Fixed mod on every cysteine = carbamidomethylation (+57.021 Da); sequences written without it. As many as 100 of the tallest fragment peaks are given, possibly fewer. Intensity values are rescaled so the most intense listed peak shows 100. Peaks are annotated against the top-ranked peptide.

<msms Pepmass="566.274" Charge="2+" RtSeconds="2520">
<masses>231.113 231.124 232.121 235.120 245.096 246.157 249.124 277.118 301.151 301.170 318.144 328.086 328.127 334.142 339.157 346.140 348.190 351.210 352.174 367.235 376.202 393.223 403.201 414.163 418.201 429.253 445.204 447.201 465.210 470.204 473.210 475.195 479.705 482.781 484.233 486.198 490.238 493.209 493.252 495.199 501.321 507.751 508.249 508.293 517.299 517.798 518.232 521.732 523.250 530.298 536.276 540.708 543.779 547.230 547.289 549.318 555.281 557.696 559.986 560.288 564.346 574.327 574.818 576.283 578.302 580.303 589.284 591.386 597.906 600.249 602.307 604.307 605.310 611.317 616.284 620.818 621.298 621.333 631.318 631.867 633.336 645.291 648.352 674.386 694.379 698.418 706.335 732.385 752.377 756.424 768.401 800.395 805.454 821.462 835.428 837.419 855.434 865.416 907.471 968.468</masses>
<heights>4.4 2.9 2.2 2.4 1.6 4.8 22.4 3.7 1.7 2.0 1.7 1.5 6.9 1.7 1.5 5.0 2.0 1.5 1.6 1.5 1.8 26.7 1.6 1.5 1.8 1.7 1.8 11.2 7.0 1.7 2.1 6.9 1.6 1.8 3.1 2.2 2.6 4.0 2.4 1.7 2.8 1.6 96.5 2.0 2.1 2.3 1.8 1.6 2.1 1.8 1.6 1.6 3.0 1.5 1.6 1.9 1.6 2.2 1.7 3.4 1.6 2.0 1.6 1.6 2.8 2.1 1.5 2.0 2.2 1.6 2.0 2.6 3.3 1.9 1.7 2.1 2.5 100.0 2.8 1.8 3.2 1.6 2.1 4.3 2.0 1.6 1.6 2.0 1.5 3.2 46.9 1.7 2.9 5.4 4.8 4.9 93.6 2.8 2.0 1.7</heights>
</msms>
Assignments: 246.16 -> y2+ | 393.22 -> y3+ | 508.25 -> y4+ | 621.33 -> y5+ | 768.40 -> y6+ | 855.43 -> y7+ | 277.12 -> b2+ | 490.24 -> y4-H2O+ | 604.31 -> y5-NH3+ | 837.42 -> y7-H2O+ | 346.14 -> b3-H2O+ | 493.21 -> b4-H2O+ | 249.12 -> a2+ | 348.19 -> int. SFI | 523.25 -> int. FIDF
Top candidate: EFSFIDFAR [99%]
Mods: none
Formula: C54H74N12O15
Intensity explained: 67%
Backbone bonds with an ion: 6 of 8
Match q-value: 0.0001
From protein: Tyrosine--tRNA ligase (tyrS, A0ABY0M2Z2)
Position in protein: 129-137
Residues the ladder does not order: E1-F2, A8-R9

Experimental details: The biological material was derived from Flavobacterium sp. F52. The digestion used trypsin. Measured on Orbitrap Fusion.